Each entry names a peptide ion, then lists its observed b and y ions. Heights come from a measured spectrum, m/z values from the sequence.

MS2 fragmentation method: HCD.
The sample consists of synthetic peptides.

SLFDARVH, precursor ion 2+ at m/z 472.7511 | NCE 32
156.077 16 y1
201.123 25 b2
241.645 7 y4²⁺
255.145 4 y2
299.159 2 y5²⁺
372.693 23 y6²⁺
411.246 4 y3
429.235 4 y7²⁺
482.283 73 y4
597.310 58 y5
690.357 6 b6
744.379 100 y6
789.425 2 b7
857.463 1 y7

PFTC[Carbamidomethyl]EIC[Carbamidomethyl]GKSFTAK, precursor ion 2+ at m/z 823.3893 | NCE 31
147.113 29 y1
218.150 29 y2
245.128 86 b2
319.198 29 y3
346.176 48 b3
466.266 19 y4
506.207 14 b4
553.298 48 y5
635.249 52 b5
650.805 24 y11²⁺
681.393 5 y6
701.329 95 y12²⁺
738.414 43 y7
748.333 43 b6
750.336 10 b13²⁺
774.863 43 y13²⁺
898.445 100 y8
908.364 14 b7
1011.529 67 y9
1140.572 38 y10
1300.602 38 y11
1401.650 52 y12

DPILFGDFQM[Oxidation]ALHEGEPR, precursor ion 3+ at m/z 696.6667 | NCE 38
175.119 22 y1
213.087 49 b2
272.172 100 y2
326.171 66 b3
362.672 4 y6²⁺
401.214 2 y3
419.214 2 y7²⁺
439.255 17 b4
458.236 35 y4
528.251 2 y9²⁺
587.278 29 y5
665.814 4 y11²⁺
723.328 1 y12²⁺
724.337 53 y6
751.838 5 y13²⁺
825.372 5 y14²⁺
837.421 27 y7
908.458 33 y8
1055.494 7 y9
1183.552 2 y10

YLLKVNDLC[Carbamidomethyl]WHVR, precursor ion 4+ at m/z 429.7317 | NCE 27
175.119 16 y1
206.127 6 y3²⁺
274.187 18 y2
277.155 16 b2
299.166 8 y4²⁺
379.182 14 y5²⁺
411.246 33 y3
435.724 20 y6²⁺
442.896 65 y10³⁺
480.591 100 y11³⁺
493.237 14 y7²⁺
518.285 53 y12³⁺
550.259 39 y8²⁺
597.326 41 y4
599.793 90 y9²⁺
663.840 69 y10²⁺
720.382 12 y11²⁺
757.356 31 y5
870.440 8 y6
985.467 8 y7
1099.510 8 y8